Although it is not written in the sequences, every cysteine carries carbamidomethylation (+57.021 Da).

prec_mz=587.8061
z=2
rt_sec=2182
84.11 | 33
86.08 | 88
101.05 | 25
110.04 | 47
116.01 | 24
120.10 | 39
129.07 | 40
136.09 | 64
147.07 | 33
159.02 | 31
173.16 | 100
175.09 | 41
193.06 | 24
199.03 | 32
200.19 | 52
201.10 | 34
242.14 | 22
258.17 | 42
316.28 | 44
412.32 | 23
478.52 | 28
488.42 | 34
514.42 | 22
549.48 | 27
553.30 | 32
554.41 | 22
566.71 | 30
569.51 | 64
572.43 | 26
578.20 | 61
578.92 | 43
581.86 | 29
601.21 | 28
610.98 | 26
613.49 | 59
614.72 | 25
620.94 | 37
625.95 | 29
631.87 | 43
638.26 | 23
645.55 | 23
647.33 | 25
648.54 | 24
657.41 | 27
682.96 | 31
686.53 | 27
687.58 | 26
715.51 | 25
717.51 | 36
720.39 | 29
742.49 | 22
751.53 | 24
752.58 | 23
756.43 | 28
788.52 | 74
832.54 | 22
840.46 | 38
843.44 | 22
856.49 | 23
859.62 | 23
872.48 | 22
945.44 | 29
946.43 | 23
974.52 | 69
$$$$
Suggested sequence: SLDAATQELAR (0.99)
Molecular formula: C48H83N15O19
Calculated monoisotopic mass: 1173.5990 Da
Error: -1.1 ppm
Bond coverage: 6 of 10
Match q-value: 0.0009
Organism: Toxoplasma gondii
Order taken from the database: S1-L2, T6-Q7, E8-A10
Interpreted peaks: Imm-L/I (86.08) | a2 (173.16) | y1 (175.09) | b3 (316.28) | y4 (488.42) | p-18^2 (578.92) | y6 (717.51) | y7 (788.52) | y8 (859.62) | y9 (974.52)

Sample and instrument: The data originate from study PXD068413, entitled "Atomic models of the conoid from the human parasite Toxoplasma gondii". Sample source (organism): Toxoplasma gondii. Enzymatic digestion was performed using trypsin. The peptides were measured on Orbitrap Eclipse. Fragment m/z values are accurate only to about 0.5.